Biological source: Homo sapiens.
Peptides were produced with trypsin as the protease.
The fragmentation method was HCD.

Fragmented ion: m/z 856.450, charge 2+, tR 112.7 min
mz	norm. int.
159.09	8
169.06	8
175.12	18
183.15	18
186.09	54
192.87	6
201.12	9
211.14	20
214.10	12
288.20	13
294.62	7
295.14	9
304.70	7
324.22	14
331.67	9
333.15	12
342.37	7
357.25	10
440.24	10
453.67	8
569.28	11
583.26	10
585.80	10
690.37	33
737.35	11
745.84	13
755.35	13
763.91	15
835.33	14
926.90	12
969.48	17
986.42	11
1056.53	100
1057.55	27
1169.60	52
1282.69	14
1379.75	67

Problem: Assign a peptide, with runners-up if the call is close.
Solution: GQFPILSITWEHAGR
Assignment confidence: near certain
Could also be: none close

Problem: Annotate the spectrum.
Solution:
175.12  y1 +R
440.24  y4 +HAG
569.28  y5 +E
755.35  y6 +W
969.48  y8 +IT
1056.53  y9 +S
1169.60  y10 +L
1282.69  y11 +I
1379.75  y12 +P
690.37  y12++
763.91  y13++ +F
186.09  b2 +GQ
333.15  b3 +F
737.35  y6-H2O
169.06  b2-NH3
183.15  int PI-CO
201.12  int LS
211.14  int PI
324.22  int PIL
159.09  Imm-W

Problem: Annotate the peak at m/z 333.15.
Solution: m/z 333.15 represents b3, namely the first 3 residues (GQF), charge 1+.

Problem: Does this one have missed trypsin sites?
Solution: The peptide contains none.

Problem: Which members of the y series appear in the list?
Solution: y1, y4, y5, y6, y8, y9, y10, y11, y12 and y13.

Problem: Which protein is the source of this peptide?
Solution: Leukocyte immunoglobulin-like receptor subfamily A member 3 (LILRA3, Q8N6C8), residues 81 to 95.